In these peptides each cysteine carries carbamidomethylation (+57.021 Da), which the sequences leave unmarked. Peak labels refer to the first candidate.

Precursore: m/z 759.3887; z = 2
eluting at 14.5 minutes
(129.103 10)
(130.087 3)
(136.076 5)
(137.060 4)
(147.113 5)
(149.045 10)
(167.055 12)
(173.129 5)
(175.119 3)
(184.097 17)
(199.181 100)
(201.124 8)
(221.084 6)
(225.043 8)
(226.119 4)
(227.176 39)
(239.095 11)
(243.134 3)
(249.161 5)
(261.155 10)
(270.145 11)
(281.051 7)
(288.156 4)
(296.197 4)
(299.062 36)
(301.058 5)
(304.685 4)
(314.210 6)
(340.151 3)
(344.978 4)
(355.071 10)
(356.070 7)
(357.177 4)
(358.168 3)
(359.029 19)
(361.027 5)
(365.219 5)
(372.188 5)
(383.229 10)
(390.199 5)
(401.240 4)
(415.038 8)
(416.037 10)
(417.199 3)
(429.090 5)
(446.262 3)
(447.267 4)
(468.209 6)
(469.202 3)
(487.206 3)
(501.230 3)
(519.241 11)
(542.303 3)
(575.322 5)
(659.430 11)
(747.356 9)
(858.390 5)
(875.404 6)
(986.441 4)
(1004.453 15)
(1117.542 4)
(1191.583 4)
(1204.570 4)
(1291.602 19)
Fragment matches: 147.113 [y1 +K], 261.155 [y2 +N], 390.199 [y3 +E], 519.241 [y4 +E], 747.356 [y5 +K(succ)], 875.404 [y6 +Q], 1004.453 [y7 +E], 1117.542 [y8 +I], 1204.570 [y9 +S], 1291.602 [y10 +S], 227.176 [b2 +II], 314.210 [b3 +S], 401.240 [b4 +S], 129.103 [y1-H2O], 130.087 [y1-NH3], 372.188 [y3-H2O], 501.230 [y4-H2O], 858.390 [y6-NH3], 986.441 [y7-H2O], 296.197 [b3-H2O], 383.229 [b4-H2O], 199.181 [a2], 173.129 [int. IS-CO], 201.124 [int. IS], 243.134 [int. IE], 270.145 [int. ISS-H2O], 288.156 [int. ISS], 357.177 [int. QK(succ)], 417.199 [int. SSIE], 487.206 [int. K(succ)EE]
Peptide: IISSIEQK(succ)EENK [confident, 99%]
PTMs: succinylation on K8
Elemental formula: C64H108N16O26
Theoretical neutral mass: 1516.7621 Da
Precursor mass error: +0.5 ppm
Matched intensity: 56%
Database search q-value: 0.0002
Stretches of unproven order: none

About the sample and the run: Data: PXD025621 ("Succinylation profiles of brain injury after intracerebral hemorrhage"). Species of origin: Mus musculus. Conditions of this sample: strain: C57BL/6; material: brain tissue; treatment: sham (saline injection); time: 3 days after surgery; extract: succinyllysine-enriched peptides. Digestion of the proteins employed trypsin. Instrument used: Q Exactive HF. Fragmentation used: HCD.